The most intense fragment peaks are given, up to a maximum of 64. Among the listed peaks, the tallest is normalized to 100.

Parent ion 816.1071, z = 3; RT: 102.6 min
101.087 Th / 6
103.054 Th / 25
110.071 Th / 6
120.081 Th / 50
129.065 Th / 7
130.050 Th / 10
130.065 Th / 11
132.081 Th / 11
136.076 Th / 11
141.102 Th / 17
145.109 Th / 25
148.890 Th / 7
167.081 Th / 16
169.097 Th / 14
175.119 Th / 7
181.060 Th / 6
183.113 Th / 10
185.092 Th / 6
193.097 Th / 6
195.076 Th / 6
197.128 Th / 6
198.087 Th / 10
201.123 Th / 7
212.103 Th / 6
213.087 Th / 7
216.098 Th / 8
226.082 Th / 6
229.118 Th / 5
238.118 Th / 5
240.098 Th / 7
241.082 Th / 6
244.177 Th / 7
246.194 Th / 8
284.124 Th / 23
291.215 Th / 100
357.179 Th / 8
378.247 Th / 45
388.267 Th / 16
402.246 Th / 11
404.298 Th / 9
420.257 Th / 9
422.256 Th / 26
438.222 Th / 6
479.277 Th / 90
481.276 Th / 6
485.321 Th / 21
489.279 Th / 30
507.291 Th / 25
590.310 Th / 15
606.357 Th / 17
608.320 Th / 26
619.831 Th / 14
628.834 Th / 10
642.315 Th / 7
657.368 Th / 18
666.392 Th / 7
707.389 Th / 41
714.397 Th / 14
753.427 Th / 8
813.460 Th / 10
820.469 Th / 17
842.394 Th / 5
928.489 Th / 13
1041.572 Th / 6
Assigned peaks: 291.215: y1 +K[+144.1021], 422.256: y2 +M, 479.277: y3 +G, 608.320: y4 +E, 707.389: y5 +V, 820.469: y6 +I, 244.177: b1 +[+144.1021]-V, 485.321: b3 +IQ, 657.368: b5 +GD, 714.397: b6 +G, 813.460: b7 +V, 928.489: b8 +D, 1041.572: b9 +I, 590.310: y4-H2O, 198.087: int NT-H2O, 201.123: int DI-CO, 216.098: int NT, 229.118: int DI, 145.109: tag ion
Shortlist:
1) [+144.1021]-VIQGDGVDINTLQEIVEGMK[+144.1021] (prob. 99%)
Formula: C100[13C]6H180N26[15N]2O35S | Intensity explained: 46% | Bonds covered: 13 of 19 | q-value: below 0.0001 | Observed mass: 2445.299 Da | Stretches of unproven order: I2-Q3, G4-D5, N10-E14

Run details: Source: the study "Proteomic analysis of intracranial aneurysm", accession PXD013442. Organism of origin: Homo sapiens. Enzyme: trypsin. MS instrument: LTQ Orbitrap | fragmentation: HCD.